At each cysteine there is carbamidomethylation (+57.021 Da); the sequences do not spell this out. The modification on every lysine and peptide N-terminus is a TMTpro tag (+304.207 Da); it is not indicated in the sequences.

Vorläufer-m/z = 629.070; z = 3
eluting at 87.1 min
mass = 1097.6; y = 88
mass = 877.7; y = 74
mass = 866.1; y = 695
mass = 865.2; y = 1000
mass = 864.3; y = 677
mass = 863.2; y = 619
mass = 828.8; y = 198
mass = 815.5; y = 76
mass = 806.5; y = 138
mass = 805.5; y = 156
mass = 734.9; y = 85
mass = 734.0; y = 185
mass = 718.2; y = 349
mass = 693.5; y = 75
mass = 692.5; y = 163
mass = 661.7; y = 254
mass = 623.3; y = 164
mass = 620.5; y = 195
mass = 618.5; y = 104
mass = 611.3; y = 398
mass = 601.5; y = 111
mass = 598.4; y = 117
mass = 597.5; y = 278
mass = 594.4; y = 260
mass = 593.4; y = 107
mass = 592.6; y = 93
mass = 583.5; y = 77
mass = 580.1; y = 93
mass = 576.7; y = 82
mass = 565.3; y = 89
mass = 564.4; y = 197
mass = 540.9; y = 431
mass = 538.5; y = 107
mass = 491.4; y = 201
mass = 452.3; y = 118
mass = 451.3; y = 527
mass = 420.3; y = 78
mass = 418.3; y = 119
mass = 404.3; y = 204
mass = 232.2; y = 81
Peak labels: b1 = 420.3 | y1 = 451.3 | y1 isotope = 452.3 | b3++ = 491.4 | b4++ = 540.9 | y2 = 564.4 | y2 isotope = 565.3 | b5++ = 597.5 | precursor-H2O+++ = 623.3 | b6++ = 661.7 | y3 = 692.5 | y3 isotope = 693.5 | b7++ = 718.2 | y4 = 805.5
Peptide matches:
* DKEVIQLK [confident, 99%]
Elemental formula: C67[13C]21H152N14[15N]6O23; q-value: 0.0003; Precursor neutral mass: 1884.188 Da

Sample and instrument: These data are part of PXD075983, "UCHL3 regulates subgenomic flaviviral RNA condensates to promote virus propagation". Taxonomy: Homo sapiens. Experimental condition: strain: HEK293; material: streptavidin pulldown of cell lysate; extract: biotinylated proteins (BASU proximity labelling, streptavidin enrichment); mixed conditions: ZIKV sfRNA-BoxB or control RNA motif, Zika virus or mock infection. Protein digestion was performed with trypsin. Fragmentation by CID; spectra measured on Q Exactive HF. Fragment m/z values are accurate only to about 0.5.